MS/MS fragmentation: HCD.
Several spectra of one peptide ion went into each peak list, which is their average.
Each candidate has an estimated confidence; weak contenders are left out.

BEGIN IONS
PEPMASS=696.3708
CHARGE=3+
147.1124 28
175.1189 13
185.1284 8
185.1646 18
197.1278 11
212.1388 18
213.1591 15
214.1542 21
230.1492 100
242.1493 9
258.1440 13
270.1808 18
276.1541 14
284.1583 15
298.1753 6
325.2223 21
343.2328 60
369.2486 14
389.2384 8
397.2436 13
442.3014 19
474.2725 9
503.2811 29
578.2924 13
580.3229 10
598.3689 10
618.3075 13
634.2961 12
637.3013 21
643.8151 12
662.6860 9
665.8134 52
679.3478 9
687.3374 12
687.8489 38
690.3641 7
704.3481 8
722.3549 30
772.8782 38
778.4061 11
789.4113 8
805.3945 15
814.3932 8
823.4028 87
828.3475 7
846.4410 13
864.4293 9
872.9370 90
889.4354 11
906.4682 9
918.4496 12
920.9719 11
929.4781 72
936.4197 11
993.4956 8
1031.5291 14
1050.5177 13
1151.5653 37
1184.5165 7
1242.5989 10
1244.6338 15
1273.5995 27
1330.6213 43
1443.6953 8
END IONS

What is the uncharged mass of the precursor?
2086.091 Da, calculated as (m/z − 1.00728) × 3.

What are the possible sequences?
{"TKIVTTLGPATDRDN[+0.9840]NLEK": 0.90, "TKIVTTLGPATDRDNN[+0.9840]LEK": 0.05}
The peaks do not settle the modification site.

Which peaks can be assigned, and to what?
147.11 = y1; 185.16 = int(IV-CO); 212.14 = b2-H2O; 213.16 = int(IV); 230.15 = b2; 258.14 = y2-H2O; 276.15 = y2; 325.22 = b3-H2O; 343.23 = b3; 389.24 = y3; 442.30 = b4; 503.28 = y4; 618.31 = y5; 637.30 = y11^2; 662.69 = y18^3; 665.81 = y12^2; 690.36 = prec-H2O^3; 722.35 = y13^2; 772.88 = y14^2; 814.39 = y15-H2O^2; 823.40 = y15^2; 864.43 = y16-NH3^2; 872.94 = y16^2; 889.44 = y7; 906.47 = b17^2; 920.97 = y17-NH3^2; 929.48 = y17^2; 1273.60 = y11; 1330.62 = y12; 1443.70 = y13